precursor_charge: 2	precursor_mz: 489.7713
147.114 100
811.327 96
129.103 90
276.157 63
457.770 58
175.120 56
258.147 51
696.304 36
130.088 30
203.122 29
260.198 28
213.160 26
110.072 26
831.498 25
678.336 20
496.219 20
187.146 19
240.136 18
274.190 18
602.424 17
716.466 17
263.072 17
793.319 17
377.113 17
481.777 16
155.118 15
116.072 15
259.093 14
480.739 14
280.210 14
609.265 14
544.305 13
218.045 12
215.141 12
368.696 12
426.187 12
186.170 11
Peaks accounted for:
147.11,y1
129.10,y1-H2O
457.77,precursor-CH4SO²⁺
130.09,y1-NH3
260.20,y2
831.50,y7
602.42,y5
716.47,y6
263.07,b2
377.11,b3
Likeliest peptide: M[Oxidation]DNLTKLK
ID confidence: 99%
Chemical formula: C41H75N11O14S
Share of listed intensity explained: 37%
Cleavages seen: 5 of 7
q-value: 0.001
Taxon: Acididesulfobacillus acetoxydans
Measured neutral mass: 977.528 Da

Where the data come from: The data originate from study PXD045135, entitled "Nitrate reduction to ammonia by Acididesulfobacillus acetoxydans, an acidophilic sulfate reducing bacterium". Sampled organism(s): Acididesulfobacillus acetoxydans. Digestion protease: trypsin. For these measurements the instrument was Orbitrap Exploris 480 and fragmentation was done by HCD.